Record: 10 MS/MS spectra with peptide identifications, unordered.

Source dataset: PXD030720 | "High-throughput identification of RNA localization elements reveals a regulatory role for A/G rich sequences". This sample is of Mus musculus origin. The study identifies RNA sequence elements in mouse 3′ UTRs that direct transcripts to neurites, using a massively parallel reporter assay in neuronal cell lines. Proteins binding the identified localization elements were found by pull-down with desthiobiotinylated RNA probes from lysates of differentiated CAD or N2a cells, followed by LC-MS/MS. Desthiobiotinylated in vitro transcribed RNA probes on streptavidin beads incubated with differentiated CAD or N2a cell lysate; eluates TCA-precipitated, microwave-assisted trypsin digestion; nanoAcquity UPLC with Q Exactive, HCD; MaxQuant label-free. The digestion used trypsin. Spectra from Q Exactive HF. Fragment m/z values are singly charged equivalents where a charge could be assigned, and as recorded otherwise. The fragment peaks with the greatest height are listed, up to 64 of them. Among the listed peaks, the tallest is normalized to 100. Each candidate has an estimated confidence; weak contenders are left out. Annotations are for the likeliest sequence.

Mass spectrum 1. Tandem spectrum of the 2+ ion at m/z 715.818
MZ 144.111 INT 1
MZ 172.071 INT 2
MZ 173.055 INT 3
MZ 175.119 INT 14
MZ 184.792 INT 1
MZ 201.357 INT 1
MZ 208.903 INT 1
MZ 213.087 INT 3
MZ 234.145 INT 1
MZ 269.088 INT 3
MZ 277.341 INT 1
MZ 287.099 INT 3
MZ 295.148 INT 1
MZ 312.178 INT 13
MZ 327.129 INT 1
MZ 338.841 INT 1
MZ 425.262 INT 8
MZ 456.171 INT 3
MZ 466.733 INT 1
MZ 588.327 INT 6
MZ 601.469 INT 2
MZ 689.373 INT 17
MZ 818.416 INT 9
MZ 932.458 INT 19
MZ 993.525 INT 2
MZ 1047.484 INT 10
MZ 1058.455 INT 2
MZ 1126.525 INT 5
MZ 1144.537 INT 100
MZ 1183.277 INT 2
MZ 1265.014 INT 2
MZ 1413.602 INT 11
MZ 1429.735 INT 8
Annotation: {"y1 +R": 175.119, "y2 +H": 312.178, "y3 +L": 425.262, "y4 +Y": 588.327, "y5 +T": 689.373, "y6 +E": 818.416, "y7 +N": 932.458, "y7^2": 466.733, "y8 +D": 1047.484, "y9 +P": 1144.537, "b2 +DG": 173.055, "b3 +N": 287.099, "y2-17": 295.148, "y9-18": 1126.525, "b3-18": 269.088, "int(GN)": 172.071, "int(PD)": 213.087, "int(NPD)": 327.129, "int(PDNE)": 456.171}
Best hit: DGNPDNETYLHR
Chance of being right: 0.99
PTMs: none
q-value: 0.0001

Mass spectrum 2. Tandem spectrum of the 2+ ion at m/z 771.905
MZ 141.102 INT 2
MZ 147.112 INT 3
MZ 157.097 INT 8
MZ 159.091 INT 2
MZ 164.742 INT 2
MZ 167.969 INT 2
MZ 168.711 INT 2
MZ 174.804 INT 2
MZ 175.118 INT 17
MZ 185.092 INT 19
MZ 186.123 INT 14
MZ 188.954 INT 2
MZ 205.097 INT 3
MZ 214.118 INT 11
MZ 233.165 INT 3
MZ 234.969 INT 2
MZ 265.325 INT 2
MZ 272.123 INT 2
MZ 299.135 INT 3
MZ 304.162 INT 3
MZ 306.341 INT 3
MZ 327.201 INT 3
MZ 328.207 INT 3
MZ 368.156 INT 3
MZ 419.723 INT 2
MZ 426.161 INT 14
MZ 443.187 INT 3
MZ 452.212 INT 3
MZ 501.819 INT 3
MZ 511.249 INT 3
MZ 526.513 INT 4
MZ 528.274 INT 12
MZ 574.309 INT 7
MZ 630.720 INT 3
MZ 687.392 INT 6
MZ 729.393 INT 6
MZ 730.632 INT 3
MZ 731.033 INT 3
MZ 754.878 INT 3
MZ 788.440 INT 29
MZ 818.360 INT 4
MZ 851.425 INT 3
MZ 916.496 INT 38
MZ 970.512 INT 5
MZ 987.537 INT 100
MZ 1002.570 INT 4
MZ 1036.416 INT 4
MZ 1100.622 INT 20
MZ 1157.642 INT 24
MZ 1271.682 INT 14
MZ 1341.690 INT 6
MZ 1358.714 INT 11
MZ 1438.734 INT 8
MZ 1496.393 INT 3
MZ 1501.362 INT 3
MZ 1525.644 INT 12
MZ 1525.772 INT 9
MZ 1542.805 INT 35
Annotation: {"y1 +R": 175.118, "y4 +NWV": 574.309, "y5 +L": 687.392, "y6 +T": 788.440, "y7 +Q": 916.496, "y8 +A": 987.537, "y9 +L": 1100.622, "y10 +G": 1157.642, "y11 +N": 1271.682, "y12 +S": 1358.714, "b2 +SP": 185.092, "b3 +S": 272.123, "b5 +NG": 443.187, "y8-17": 970.512, "y12-17": 1341.690, "y13-17": 1438.734, "b4-18": 368.156, "b5-17": 426.161, "a2": 157.097, "p": 1542.805, "int(PSN)": 299.135, "Imm-W": 159.091}
Best hit: SPSNGLAQTLNWVR
Chance of being right: 0.99
PTMs: none
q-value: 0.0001

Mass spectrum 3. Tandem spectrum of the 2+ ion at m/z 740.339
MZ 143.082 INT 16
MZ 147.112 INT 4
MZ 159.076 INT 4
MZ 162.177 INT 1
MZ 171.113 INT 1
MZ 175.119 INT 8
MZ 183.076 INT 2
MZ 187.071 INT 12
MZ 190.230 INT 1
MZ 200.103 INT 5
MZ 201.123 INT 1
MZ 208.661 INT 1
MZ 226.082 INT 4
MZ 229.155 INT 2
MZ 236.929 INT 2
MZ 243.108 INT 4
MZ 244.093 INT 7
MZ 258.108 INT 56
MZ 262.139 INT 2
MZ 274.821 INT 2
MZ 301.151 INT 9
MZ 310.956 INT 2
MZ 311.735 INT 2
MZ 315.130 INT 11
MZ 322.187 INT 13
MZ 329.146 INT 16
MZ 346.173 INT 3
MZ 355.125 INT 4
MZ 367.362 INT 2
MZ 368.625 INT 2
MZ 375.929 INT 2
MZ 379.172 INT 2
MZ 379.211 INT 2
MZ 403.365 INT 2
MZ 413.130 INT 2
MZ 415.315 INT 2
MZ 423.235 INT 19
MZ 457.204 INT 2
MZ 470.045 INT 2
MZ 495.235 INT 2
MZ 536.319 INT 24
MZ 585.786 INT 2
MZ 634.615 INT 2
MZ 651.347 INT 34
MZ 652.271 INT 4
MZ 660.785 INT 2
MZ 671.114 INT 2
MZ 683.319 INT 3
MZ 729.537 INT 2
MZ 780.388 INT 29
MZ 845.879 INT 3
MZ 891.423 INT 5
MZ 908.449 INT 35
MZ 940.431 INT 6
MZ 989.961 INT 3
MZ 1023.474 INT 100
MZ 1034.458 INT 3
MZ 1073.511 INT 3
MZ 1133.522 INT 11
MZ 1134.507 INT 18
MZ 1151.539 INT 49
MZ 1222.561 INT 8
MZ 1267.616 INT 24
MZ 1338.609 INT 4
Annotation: {"y1 +R": 175.119, "y2 +F": 322.187, "y3 +T": 423.235, "y4 +L": 536.319, "y5 +D": 651.347, "y6 +E": 780.388, "y7 +Q": 908.449, "y8 +D": 1023.474, "y9 +Q": 1151.539, "y10 +A": 1222.561, "b2 +AA": 143.082, "b3 +D": 258.108, "b4 +A": 329.146, "b5 +Q": 457.204, "y7-17": 891.423, "y9-18": 1133.522, "y9-17": 1134.507, "y11-17^2": 660.785, "a4": 301.151, "int(AD-28)": 159.076, "int(AD)": 187.071, "int(AQ)": 200.103, "int(QD)": 244.093, "int(DAQ)": 315.130}
Best hit: AADAQDQEDLTFR
Chance of being right: 0.99
PTMs: none
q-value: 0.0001

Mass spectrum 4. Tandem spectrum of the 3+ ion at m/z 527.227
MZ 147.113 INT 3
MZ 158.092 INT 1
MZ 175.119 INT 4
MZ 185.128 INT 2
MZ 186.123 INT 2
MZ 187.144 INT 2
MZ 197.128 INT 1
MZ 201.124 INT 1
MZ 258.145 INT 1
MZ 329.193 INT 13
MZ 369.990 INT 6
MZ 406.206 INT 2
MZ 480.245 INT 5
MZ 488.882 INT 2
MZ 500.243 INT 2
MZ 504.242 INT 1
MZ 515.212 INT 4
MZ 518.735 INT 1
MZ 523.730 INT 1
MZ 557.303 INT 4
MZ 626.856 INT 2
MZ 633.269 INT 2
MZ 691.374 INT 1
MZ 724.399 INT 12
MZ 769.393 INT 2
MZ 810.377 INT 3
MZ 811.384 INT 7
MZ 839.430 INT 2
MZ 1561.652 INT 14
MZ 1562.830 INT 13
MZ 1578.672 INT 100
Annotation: {"y1 +K": 147.113, "y4 +FGE": 480.245, "y9^2": 523.730, "y2-18": 258.145, "y9-17^2": 515.212}
Best hit: QEFEHEQGDFGEK
Chance of being right: 0.90
PTMs: none
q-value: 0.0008

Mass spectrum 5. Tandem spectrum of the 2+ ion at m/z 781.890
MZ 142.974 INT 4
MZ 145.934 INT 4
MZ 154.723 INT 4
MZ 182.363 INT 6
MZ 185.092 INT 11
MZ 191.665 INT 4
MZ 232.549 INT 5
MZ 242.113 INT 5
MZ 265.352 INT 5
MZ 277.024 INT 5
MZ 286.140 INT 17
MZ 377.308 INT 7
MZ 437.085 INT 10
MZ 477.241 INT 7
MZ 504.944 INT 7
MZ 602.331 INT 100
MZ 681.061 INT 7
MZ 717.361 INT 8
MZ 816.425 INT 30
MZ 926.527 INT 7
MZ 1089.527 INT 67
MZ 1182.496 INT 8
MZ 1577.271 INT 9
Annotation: {"y5": 602.331, "y6 +D": 717.361, "y7 +V": 816.425, "y10 +DSA": 1089.527, "b2-18": 185.092, "b3-18": 286.140}
Best hit: TTTGLDSAVDPVQMK
Chance of being right: 0.90
PTMs: none
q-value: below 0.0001

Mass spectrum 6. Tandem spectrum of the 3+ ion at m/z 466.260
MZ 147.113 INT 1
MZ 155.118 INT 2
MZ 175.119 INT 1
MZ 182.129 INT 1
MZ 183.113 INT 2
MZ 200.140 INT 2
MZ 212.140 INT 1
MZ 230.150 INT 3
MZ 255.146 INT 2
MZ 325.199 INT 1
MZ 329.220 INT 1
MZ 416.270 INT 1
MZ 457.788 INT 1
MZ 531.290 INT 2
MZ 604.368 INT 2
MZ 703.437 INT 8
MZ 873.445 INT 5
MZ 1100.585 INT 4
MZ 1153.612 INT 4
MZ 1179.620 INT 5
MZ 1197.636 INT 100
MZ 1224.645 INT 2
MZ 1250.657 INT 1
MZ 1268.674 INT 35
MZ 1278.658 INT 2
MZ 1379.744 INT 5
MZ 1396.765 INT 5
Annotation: {"y1 +R": 175.119, "y5": 531.290, "y9": 873.445, "y11 +AR": 1100.585, "y12 +P": 1197.636, "y13 +A": 1268.674, "b2 +KA": 200.140, "y2-17": 255.146, "y12-18": 1179.620, "y13-18": 1250.657, "b2-18": 182.129, "b2-17": 183.113, "p": 1396.765, "int(PAR)": 325.199}
Best hit: KAPARPSSASATPR
Chance of being right: 0.90
PTMs: none
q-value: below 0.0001

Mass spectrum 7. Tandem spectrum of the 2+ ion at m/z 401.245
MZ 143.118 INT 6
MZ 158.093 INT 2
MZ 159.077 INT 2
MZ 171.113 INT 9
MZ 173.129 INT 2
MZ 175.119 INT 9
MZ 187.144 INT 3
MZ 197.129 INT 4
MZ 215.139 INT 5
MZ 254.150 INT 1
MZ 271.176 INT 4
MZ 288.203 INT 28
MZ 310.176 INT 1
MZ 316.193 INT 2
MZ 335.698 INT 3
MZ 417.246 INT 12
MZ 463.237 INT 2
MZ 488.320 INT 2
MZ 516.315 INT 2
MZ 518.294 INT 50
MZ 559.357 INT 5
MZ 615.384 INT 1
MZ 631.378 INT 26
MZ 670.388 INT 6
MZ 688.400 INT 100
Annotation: {"y1 +R": 175.119, "y2 +I": 288.203, "y3 +E": 417.246, "y4 +T": 518.294, "y5 +L": 631.378, "y5^2": 316.193, "y6 +G": 688.400, "b2 +LG": 171.113, "y1-17": 158.093, "y2-17": 271.176, "y6-18": 670.388, "y6-18^2": 335.698, "a2": 143.118, "int(LT-28)": 187.144, "int(LT-18)": 197.129, "int(LT)": 215.139}
Best hit: LGLTEIR
Chance of being right: 0.99
PTMs: none
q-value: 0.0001

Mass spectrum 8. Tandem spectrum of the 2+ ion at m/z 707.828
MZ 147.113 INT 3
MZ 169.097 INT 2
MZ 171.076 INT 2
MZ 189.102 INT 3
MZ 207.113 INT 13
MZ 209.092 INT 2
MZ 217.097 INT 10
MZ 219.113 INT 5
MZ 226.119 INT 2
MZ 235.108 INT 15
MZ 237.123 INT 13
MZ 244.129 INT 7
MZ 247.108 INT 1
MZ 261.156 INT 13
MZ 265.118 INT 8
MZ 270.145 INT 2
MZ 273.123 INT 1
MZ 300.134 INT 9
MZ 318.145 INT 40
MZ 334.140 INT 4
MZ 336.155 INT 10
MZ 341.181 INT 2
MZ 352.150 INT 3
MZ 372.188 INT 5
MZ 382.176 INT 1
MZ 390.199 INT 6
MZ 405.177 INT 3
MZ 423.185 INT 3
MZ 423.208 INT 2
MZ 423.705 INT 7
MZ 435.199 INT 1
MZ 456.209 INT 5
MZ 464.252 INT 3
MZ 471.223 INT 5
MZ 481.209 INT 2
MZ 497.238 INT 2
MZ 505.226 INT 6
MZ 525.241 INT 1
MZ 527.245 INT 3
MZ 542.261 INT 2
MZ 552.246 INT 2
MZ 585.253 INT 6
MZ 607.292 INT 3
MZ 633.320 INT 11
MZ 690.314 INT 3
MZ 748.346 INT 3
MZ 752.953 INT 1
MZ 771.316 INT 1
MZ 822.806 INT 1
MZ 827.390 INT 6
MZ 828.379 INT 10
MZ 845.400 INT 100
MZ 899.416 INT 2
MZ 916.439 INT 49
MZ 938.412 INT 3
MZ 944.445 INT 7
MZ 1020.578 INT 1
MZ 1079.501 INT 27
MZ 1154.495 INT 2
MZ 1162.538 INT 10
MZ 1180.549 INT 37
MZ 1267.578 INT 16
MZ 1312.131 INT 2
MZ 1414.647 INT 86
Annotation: {"y1 +K": 147.113, "y2 +N": 261.156, "y3 +E": 390.199, "y4 +D": 505.226, "y5 +K": 633.320, "y6 +D": 748.346, "y7 +P": 845.400, "y7^2": 423.208, "y8 +A": 916.439, "y9 +Y": 1079.501, "y10 +T": 1180.549, "y11 +S": 1267.578, "b2 +FS": 235.108, "b3 +T": 336.155, "b10": 1154.495, "y2-17": 244.129, "y3-18": 372.188, "y7-18": 827.390, "y7-17": 828.379, "y8-17": 899.416, "y10-18": 1162.538, "b2-18": 217.097, "b3-18": 318.145, "b4-18": 481.209, "b5-18": 552.246, "a2": 207.113, "p": 1414.647, "int(AP)": 169.097, "int(TY-28)": 237.123, "int(TY-18)": 247.108, "int(TY)": 265.118, "int(STY-18)": 334.140, "int(PDK)": 341.181, "int(STY)": 352.150, "int(STYA)": 423.185, "int(PDKD)": 456.209, "int(PDKDE)": 585.253}
Best hit: FSTYAPDKDENK
Chance of being right: 0.99
PTMs: none
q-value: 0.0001

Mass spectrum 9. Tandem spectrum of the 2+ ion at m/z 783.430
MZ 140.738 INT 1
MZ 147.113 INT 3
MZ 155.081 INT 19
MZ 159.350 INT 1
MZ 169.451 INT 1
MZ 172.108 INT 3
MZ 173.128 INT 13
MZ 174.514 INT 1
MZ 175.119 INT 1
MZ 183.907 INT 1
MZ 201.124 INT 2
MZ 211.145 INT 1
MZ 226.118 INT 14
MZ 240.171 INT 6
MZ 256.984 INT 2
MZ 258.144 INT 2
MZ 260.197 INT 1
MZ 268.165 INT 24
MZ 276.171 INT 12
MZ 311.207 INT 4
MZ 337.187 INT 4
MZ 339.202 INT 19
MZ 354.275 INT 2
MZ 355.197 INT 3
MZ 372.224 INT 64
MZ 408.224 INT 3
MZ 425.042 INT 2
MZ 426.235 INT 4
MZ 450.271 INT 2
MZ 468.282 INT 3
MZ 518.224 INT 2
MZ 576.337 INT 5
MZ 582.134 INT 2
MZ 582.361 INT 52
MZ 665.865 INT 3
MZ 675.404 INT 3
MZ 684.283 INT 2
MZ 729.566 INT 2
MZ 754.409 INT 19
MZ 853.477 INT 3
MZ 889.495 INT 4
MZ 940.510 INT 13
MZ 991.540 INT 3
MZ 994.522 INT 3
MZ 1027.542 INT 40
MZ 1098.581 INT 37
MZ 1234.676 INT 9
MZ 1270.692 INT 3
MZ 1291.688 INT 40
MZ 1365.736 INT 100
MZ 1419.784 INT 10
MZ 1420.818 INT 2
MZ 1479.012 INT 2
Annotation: {"y1 +K": 147.113, "y3 +PQ": 372.224, "y5 +PL": 582.361, "y7 +GD": 754.409, "y8 +V": 853.477, "y9 +S": 940.510, "y10 +S": 1027.542, "y11 +A": 1098.581, "y14 +PGL": 1365.736, "b2 +SL": 201.124, "b4 +PG": 355.197, "b5 +L": 468.282, "b14": 1291.688, "y2-17": 258.144, "b4-18": 337.187, "b5-18": 450.271, "a2": 173.128, "int(PG)": 155.081, "int(LP)": 211.145, "int(PQ)": 226.118, "int(LPG)": 268.165, "int(LPQ)": 339.202, "int(PGLAS)": 426.235}
Best hit: SLPGLASSVGDPLPQK
Chance of being right: 0.99
PTMs: none
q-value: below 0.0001

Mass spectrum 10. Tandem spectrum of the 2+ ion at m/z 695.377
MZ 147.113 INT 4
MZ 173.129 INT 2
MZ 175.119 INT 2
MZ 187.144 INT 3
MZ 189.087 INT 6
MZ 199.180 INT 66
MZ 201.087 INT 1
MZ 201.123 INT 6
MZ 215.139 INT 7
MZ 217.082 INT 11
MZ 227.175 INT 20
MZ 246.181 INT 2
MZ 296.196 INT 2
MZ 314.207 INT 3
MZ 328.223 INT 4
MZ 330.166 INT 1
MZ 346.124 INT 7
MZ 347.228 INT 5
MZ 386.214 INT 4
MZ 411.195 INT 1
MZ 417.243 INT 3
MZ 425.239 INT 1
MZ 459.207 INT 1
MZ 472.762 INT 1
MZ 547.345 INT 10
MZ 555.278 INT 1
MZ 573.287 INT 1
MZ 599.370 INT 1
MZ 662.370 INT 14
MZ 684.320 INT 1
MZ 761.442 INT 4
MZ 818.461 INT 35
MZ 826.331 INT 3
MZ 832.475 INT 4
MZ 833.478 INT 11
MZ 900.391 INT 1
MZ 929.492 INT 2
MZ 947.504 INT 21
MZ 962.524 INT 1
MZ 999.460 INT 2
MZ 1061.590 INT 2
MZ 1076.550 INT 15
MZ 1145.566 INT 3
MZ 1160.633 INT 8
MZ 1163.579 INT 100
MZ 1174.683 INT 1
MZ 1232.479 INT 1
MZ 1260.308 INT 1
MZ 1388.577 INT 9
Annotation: {"y1 +K": 147.113, "y2 +V": 246.181, "y3 +T": 347.228, "y5 +SL": 547.345, "y6 +D": 662.370, "y7 +V": 761.442, "y8 +G": 818.461, "y9 +E": 947.504, "y10 +E": 1076.550, "y11 +S": 1163.579, "b2 +LI": 227.175, "b3 +S": 314.207, "y9-18": 929.492, "y11-18": 1145.566, "y11-18^2": 573.287, "b3-18": 296.196, "b4-18": 425.239, "a2": 199.180, "int(IS-28)": 173.129, "int(LT-28)": 187.144, "int(SE-28)": 189.087, "int(IS)": 201.123, "int(LT)": 215.139, "int(SE)": 217.082, "int(ISE)": 330.166, "int(SEE)": 346.124, "int(ISEE)": 459.207}
Best hit: LISEEGVDSLTVK
Chance of being right: 0.99
PTMs: none
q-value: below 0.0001